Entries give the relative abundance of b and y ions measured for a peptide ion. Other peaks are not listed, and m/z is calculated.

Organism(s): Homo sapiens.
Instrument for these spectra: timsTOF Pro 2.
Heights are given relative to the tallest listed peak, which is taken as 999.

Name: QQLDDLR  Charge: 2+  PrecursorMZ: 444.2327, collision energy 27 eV
Mz 257.124 Int 131 "b2",
Mz 288.203 Int 714 "y2",
Mz 370.208 Int 70 "b3",
Mz 403.230 Int 440 "y3",
Mz 485.235 Int 60 "b4",
Mz 518.257 Int 919 "y4",
Mz 600.262 Int 98 "b5",
Mz 631.341 Int 999 "y5",
Mz 713.346 Int 83 "b6",
Mz 759.400 Int 206 "y6"

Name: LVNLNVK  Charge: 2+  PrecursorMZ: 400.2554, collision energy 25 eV
Mz 213.160 Int 147 "b2",
Mz 246.181 Int 65 "y2",
Mz 327.203 Int 60 "b3",
Mz 360.224 Int 170 "y3",
Mz 473.308 Int 174 "y4",
Mz 554.330 Int 101 "b5",
Mz 587.351 Int 999 "y5",
Mz 686.420 Int 456 "y6"

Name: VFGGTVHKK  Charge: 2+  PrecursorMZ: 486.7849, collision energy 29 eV
Mz 304.166 Int 98 "b3",
Mz 361.187 Int 146 "b4",
Mz 412.267 Int 330 "y3",
Mz 511.335 Int 156 "y4",
Mz 612.383 Int 123 "y5",
Mz 669.404 Int 200 "y6",
Mz 698.362 Int 81 "b7",
Mz 726.426 Int 999 "y7",
Mz 826.457 Int 102 "b8",
Mz 873.494 Int 121 "y8"

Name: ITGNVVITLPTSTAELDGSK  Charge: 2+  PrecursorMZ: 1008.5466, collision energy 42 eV
Mz 485.272 Int 999 "b5",
Mz 584.340 Int 493 "b6",
Mz 648.320 Int 614 "y6",
Mz 697.424 Int 831 "b7",
Mz 798.472 Int 325 "b8",
Mz 911.556 Int 602 "b9",
Mz 1008.484 Int 662 "y10",
Mz 1105.537 Int 662 "y11",
Mz 1196.688 Int 493 "b12",
Mz 1319.669 Int 120 "y13"

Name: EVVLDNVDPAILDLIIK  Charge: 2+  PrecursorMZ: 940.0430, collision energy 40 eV
Mz 229.118 Int 999 "b2",
Mz 328.187 Int 862 "b3",
Mz 373.281 Int 568 "y3",
Mz 486.365 Int 831 "y4",
Mz 556.298 Int 105 "b5",
Mz 601.392 Int 231 "y5",
Mz 670.341 Int 421 "b6",
Mz 714.476 Int 231 "y6",
Mz 769.409 Int 978 "b7",
Mz 827.560 Int 725 "y7",
Mz 884.436 Int 389 "b8",
Mz 995.650 Int 683 "y9",
Mz 1110.677 Int 400 "y10",
Mz 1209.745 Int 116 "y11",
Mz 1551.899 Int 547 "y14"

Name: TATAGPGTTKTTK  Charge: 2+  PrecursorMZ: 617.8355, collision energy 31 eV
Mz 248.160 Int 184 "y2",
Mz 274.140 Int 448 "b3",
Mz 345.177 Int 88 "b4",
Mz 349.208 Int 104 "y3",
Mz 402.198 Int 607 "b5",
Mz 556.273 Int 280 "b7",
Mz 578.351 Int 408 "y5",
Mz 657.320 Int 424 "b8",
Mz 736.420 Int 471 "y7",
Mz 833.473 Int 999 "y8",
Mz 886.463 Int 208 "b10",
Mz 890.494 Int 503 "y9",
Mz 961.531 Int 328 "y10",
Mz 987.511 Int 272 "b11",
Mz 1062.579 Int 344 "y11",
Mz 1088.558 Int 416 "b12"

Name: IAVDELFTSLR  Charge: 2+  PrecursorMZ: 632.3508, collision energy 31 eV
Mz 284.197 Int 90 "b3",
Mz 288.203 Int 160 "y2",
Mz 375.235 Int 160 "y3",
Mz 399.224 Int 129 "b4",
Mz 476.283 Int 174 "y4",
Mz 528.266 Int 246 "b5",
Mz 623.351 Int 999 "y5",
Mz 641.350 Int 229 "b6",
Mz 736.435 Int 454 "y6",
Mz 788.419 Int 80 "b7",
Mz 865.478 Int 235 "y7",
Mz 889.467 Int 61 "b8",
Mz 976.499 Int 98 "b9",
Mz 980.505 Int 526 "y8",
Mz 1079.573 Int 256 "y9",
Mz 1089.583 Int 57 "b10",
Mz 1150.610 Int 180 "y10"

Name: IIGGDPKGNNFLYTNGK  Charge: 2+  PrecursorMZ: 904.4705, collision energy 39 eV
Mz 419.225 Int 610 "y4",
Mz 456.245 Int 739 "b5",
Mz 582.288 Int 753 "y5",
Mz 842.441 Int 999 "y7",
Mz 852.457 Int 818 "b9",
Mz 1113.569 Int 376 "b11",
Mz 1352.696 Int 688 "y12"